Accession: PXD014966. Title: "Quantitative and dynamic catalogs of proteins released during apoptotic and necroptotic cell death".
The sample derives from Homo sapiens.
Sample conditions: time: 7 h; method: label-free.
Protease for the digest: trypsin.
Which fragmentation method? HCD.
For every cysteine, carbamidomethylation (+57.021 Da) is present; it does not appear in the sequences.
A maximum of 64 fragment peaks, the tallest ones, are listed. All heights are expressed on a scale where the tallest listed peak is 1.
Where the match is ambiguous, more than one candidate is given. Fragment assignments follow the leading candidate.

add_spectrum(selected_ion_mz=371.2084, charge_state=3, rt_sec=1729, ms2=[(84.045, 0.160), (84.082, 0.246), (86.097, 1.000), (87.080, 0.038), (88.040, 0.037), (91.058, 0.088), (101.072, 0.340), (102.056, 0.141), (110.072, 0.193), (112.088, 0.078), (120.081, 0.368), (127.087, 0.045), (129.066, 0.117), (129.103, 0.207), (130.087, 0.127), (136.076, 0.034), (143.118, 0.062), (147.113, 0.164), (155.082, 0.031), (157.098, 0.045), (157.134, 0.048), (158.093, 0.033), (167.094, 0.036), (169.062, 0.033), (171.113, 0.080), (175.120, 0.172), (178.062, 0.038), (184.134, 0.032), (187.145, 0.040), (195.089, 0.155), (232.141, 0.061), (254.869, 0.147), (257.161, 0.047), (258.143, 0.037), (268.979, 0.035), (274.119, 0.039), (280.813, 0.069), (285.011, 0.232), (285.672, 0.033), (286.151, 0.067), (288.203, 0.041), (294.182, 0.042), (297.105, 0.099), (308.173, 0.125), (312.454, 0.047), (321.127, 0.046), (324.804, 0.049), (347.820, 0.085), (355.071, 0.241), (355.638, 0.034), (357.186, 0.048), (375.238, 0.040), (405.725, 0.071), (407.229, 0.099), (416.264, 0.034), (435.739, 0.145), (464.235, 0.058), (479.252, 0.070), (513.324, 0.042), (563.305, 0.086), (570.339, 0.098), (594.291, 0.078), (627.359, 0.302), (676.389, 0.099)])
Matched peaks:
84.045,E-H2O immonium
84.082,K-NH3 immonium
86.097,L/I immonium
101.072,a2
102.056,E immonium
110.072,H immonium
129.066,b2
129.103,y1-H2O
130.087,y1-NH3
147.113,y1
258.143,y2-H2O
308.173,int(IGH)
407.229,y7^2
435.739,y8^2
464.235,y4
563.305,y5
676.389,y6
Matches: {"GAIGHIVSTEK": "almost certain"}
Formula: C48H82N14O16
Calculated monoisotopic mass: 1110.6033 Da
Precursor mass error: +0.0 ppm
Cleavages seen: 7 of 10
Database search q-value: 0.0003
Observed mass: 1110.603 Da